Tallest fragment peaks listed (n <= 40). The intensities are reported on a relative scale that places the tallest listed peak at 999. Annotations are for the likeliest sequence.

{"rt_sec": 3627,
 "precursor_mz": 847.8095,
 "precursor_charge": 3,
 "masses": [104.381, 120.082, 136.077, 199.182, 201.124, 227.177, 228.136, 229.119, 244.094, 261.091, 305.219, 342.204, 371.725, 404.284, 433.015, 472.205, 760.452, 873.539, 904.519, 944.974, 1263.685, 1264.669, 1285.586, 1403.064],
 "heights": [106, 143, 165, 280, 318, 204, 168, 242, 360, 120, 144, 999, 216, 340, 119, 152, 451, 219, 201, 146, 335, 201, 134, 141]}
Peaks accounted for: 904.519 y7 | 1263.685 y10 | 404.284 b1 | 760.452 b5 | 873.539 b6 | 472.205 internal DLEN | 120.082 F immonium | 136.077 Y immonium
Best hit: [+304.2071]-VPTTGIIEYPFDLENIIFR (high)
Modified residues: a TMTpro tag on the N-terminus
Elemental formula: C114[13C]7H186N24[15N]2O33
Monoisotopic mass: 2540.3851 Da
Precursor error: +8.5 ppm
Bonds covered: 5 of 18
Order taken from the database: P2-G5, I7-Y9, P10-D12, L13-R19

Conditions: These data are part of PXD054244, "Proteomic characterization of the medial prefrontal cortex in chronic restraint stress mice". Species of origin: Mus musculus. Experimental condition: material: medial prefrontal cortex. The proteins were cleaved with trypsin. Acquisition was done on Orbitrap Fusion Lumos.